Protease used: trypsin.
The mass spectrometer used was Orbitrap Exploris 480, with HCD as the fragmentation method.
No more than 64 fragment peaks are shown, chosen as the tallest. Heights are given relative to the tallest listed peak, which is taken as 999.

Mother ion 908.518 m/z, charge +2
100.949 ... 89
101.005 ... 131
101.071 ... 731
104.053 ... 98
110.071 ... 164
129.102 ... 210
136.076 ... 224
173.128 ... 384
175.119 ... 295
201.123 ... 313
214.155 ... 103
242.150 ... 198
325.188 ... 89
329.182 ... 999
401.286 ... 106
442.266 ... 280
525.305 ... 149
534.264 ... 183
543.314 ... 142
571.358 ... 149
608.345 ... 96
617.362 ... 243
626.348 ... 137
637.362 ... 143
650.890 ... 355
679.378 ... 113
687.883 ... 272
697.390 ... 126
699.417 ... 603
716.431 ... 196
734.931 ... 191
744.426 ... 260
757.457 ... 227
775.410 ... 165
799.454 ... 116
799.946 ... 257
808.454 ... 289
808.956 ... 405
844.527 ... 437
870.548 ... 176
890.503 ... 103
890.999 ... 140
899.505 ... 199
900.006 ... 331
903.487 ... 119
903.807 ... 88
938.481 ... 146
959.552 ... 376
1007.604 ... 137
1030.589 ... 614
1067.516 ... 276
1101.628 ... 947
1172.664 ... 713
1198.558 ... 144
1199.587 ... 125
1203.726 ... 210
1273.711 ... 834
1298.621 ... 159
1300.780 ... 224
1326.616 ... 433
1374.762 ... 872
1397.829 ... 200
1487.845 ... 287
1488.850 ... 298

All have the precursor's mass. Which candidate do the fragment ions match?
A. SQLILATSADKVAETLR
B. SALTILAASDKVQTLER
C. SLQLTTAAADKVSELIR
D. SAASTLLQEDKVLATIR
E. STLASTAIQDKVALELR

C

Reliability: 99%
Annotated peaks:
m/z 101.071: imm Q
m/z 173.128: a_2
m/z 175.119: y_1
m/z 201.123: b_2
m/z 214.155: internal-LQ-28
m/z 242.150: internal-LQ
m/z 329.182: b_3
m/z 401.286: y_3
m/z 442.266: b_4
m/z 525.305: b_5-18
m/z 543.314: b_5
m/z 617.362: y_5
m/z 626.348: b_6-18
m/z 637.362: y_12^2
m/z 687.883: y_13^2
m/z 697.390: b_7-18
m/z 716.431: y_6
m/z 744.426: y_14^2
m/z 799.454: y_15-18^2
m/z 799.946: y_15-17^2
m/z 808.454: y_15^2
m/z 808.956: y_15^2+i
m/z 844.527: y_7
m/z 899.505: p-18^2
m/z 900.006: p-17^2
m/z 959.552: y_8
m/z 1030.589: y_9
m/z 1101.628: y_10
m/z 1172.664: y_11
m/z 1273.711: y_12
m/z 1374.762: y_13
m/z 1487.845: y_14
m/z 1488.850: y_14+i
Looks chimeric with: YRVDGALYEMQPPPVHLSVPVISR (3+), giving b_4 534.264, y_5 571.358, y_7 757.457, b_7 775.410, y_9 1007.604, b_9 1067.516, b_10 1198.558, y_11 1203.726, y_12 1300.780, b_11 1326.616, y_13 1397.829